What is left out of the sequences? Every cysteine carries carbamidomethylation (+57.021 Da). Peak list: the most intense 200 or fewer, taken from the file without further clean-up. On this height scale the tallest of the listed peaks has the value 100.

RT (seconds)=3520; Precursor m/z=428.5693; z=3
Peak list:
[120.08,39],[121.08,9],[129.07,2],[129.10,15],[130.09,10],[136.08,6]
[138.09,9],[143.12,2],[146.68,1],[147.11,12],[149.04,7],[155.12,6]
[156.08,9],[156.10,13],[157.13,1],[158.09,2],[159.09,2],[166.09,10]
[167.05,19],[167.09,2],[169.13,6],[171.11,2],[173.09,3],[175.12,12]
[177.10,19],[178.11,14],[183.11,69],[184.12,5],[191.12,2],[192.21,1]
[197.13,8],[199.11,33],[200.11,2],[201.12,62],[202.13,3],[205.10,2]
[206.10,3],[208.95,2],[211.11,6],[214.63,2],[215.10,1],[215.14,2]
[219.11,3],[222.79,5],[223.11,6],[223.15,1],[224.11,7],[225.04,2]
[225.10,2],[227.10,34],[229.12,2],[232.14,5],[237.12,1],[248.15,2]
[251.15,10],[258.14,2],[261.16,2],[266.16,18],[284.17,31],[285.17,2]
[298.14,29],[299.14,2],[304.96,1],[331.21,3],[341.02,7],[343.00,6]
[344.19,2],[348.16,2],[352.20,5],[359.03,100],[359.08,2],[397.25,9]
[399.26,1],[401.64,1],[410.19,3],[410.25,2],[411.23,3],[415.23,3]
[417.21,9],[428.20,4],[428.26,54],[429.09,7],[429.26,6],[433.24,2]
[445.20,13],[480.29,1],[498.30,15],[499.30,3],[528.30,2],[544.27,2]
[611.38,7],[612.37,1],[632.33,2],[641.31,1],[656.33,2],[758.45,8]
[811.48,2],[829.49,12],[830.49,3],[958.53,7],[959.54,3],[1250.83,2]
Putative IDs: {"EVPEAFLTLHK": "99%"}
PTMs: none
Formula: C60H94N14O17
Calculated monoisotopic mass: 1282.6921 Da
Error: -4.7 ppm
Explained intensity: 35%
Bond coverage: 9 of 10
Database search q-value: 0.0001
Observed mass: 1282.686 Da
Order not fixed by the main ion series: E1-V2
Fragment annotation: 147.11: y1, 284.17: y2, 397.25: y3, 498.30: y4, 611.38: y5, 758.45: y6, 829.49: y7, 958.53: y8, 528.30: y9(2+), 229.12: b2, 129.10: y1-H2O, 130.09: y1-NH3, 266.16: y2-H2O, 480.29: y4-H2O, 811.48: y7-H2O, 211.11: b2-H2O, 201.12: a2, 298.14: int(PEA), 348.16: int(EAF), 352.20: int(TLH), 433.24: int(AFLT), 120.08: immonium F, 121.08: immonium F+i, 202.13: a2+i, 285.17: y2+i, 299.14: int(PEA)+i, 499.30: y4+i, 830.49: y7+i, 959.54: y8+i

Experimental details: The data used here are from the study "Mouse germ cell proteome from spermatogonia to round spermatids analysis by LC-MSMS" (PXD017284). The sample comes from Mus musculus. Conditions of this sample: material: male germ cells; fraction: fraction 2. Enzyme used for proteolysis: trypsin. MS instrument: Q Exactive HF | fragmentation: HCD.